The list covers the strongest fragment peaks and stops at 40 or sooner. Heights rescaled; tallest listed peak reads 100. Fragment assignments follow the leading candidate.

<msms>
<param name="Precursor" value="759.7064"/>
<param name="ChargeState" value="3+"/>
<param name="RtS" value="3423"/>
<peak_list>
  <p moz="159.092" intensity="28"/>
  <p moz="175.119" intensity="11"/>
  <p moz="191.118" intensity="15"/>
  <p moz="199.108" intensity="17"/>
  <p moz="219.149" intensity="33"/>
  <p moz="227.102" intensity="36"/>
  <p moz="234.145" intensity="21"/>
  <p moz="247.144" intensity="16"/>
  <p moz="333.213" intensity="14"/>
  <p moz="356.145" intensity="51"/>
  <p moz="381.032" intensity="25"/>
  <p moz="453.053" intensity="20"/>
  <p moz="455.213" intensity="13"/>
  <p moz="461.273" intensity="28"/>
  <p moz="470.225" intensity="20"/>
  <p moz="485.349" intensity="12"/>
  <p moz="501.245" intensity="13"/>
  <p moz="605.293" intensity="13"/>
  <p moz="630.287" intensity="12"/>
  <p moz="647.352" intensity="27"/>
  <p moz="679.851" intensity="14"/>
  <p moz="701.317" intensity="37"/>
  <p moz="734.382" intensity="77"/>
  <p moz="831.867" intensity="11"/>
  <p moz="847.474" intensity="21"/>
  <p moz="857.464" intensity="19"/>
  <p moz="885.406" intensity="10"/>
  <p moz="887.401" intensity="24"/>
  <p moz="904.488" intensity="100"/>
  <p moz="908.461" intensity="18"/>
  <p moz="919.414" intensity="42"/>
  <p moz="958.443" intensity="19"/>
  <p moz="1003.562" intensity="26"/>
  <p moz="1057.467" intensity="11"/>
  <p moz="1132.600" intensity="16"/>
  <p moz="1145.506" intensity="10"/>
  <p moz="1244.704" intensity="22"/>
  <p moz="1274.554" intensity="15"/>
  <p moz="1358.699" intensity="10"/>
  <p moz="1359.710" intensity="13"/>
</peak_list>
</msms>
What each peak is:
m/z 159.092: Imm-W
m/z 191.118: a2
m/z 199.108: int EP-CO
m/z 227.102: int EP
m/z 234.145: y2
m/z 333.213: y3
m/z 356.145: int EPE
m/z 455.213: int PEEV
m/z 461.273: y5
m/z 605.293: b5
m/z 647.352: y6
m/z 679.851: y13++
m/z 734.382: y7
m/z 847.474: y8
m/z 904.488: y9
m/z 919.414: b8
m/z 1003.562: y10
m/z 1132.600: y11
m/z 1145.506: b10
m/z 1274.554: b11
m/z 1358.699: y13
m/z 1359.710: y13 M+1
Call: AFKEEGQEPEEVGISWGAVSK
Confidence in the match: firm, 99%
Monoisotopic mass: 2276.0961 Da
Matched intensity: 65%
Backbone bonds with an ion: 11 of 20
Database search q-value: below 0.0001
Stretches of unproven order: A1-E5, G6-E8, P9-E10, G17-A18, S20-K21

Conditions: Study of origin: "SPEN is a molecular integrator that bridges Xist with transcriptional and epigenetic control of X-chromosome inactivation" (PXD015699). The material is from Mus musculus. Nuclear extracts from 50 million cells, sonication and Benzonase digestion, overnight GFP-trap magnetic agarose immunoprecipitation, five washes. Experimental condition: material: nuclear extract; extract: GFP-trap immunoprecipitate. The digesting enzyme was trypsin. Peptides were fragmented with HCD and the spectra were recorded on Q Exactive HF-X.